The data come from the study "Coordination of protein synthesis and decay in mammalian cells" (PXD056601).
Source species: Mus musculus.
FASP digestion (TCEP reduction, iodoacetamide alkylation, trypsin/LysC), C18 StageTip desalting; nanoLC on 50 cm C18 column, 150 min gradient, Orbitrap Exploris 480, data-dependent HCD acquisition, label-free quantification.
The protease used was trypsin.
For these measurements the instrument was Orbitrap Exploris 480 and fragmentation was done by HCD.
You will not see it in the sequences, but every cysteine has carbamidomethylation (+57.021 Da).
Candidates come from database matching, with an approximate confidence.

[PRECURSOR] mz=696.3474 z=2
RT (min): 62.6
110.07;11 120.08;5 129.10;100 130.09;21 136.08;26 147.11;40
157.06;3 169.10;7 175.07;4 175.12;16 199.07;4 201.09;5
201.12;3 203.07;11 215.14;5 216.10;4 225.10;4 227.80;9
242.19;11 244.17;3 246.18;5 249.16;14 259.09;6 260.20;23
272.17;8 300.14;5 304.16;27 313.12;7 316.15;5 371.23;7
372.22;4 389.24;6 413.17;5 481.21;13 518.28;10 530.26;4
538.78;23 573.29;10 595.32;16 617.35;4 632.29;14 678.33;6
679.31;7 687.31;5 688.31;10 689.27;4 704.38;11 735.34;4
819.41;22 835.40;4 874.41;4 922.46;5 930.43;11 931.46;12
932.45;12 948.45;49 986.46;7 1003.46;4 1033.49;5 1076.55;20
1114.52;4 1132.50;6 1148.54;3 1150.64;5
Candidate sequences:
* SDLKEDSVEELK 0.99
PTMs: none
Chemical formula: C58H98N14O25
Precursor mass error: -1.8 ppm
Share of listed intensity explained: 60%
Bonds covered: 10 of 11
Source protein: RNA polymerase II-associated protein 3 (Rpap3, Q9D706)
Residues: 644-655
Measured neutral mass: 1390.680 Da
Annotation: 129.10 -> y1-H2O, 130.09 -> y1-NH3, 147.11 -> y1, 175.07 -> a2, 203.07 -> b2, 242.19 -> y2-H2O, 259.09 -> EE internal, 260.20 -> y2, 316.15 -> b3, 371.23 -> y3-H2O, 389.24 -> y3, 518.28 -> y4, 530.26 -> y9-NH3++, 538.78 -> y9++, 573.29 -> b5, 595.32 -> y10++, 617.35 -> y5, 688.31 -> b6, 704.38 -> y6, 819.41 -> y7, 874.41 -> b8, 930.43 -> y8-H2O, 948.45 -> y8, 1003.46 -> b9, 1076.55 -> y9, 1132.50 -> b10